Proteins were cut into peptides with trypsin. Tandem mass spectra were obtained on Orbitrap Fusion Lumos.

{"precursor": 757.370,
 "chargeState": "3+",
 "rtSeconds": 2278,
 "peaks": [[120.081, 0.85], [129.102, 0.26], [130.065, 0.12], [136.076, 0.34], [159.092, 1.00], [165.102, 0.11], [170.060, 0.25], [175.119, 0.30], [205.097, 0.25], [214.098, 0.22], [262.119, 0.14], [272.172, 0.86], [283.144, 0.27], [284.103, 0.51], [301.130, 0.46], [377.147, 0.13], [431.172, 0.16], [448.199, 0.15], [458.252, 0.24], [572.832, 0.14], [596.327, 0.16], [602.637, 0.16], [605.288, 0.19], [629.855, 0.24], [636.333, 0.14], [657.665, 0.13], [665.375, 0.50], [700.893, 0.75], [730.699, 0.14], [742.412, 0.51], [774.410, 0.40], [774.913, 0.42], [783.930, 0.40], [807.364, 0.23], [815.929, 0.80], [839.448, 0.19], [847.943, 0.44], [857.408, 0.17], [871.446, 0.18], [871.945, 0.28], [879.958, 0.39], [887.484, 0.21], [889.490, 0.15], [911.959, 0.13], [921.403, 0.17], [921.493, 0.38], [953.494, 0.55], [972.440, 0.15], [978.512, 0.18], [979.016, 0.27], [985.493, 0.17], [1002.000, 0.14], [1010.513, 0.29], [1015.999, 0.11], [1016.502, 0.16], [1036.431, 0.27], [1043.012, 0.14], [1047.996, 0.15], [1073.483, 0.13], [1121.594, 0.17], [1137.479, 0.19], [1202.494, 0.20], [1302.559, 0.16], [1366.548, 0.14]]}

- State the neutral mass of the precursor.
  That works out to 2269.088 Da: (m/z − 1.00728) × 3.

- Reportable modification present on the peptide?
  Yes. Reportable: oxidation on M5 and oxidation on M6.

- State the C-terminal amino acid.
  It is arginine (R).

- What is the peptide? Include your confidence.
  WNFQM(+15.99)M(+15.99)AANGYVVIAPNRR 99%

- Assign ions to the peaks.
  175.12 is y1, 572.83 is y10(2+), 629.86 is y11(2+), 665.38 is y12(2+), 700.89 is y13(2+), 774.41 is y14(2+), 911.96 is y16(2+), 985.49 is y17(2+), 301.13 is b2, 448.20 is b3, 596.33 is y5-NH3, 742.41 is y14-CH4SO(2+), 879.96 is y16-CH4SO(2+), 953.49 is y17-CH4SO(2+), 284.10 is b2-NH3, 431.17 is b3-NH3, 120.08 is imm(F), 136.08 is imm(Y), 159.09 is imm(W), 774.91 is y14(2+) 13C

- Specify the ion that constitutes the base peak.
  That peak, m/z 159.092, is imm(W): the immonium ion of tryptophan.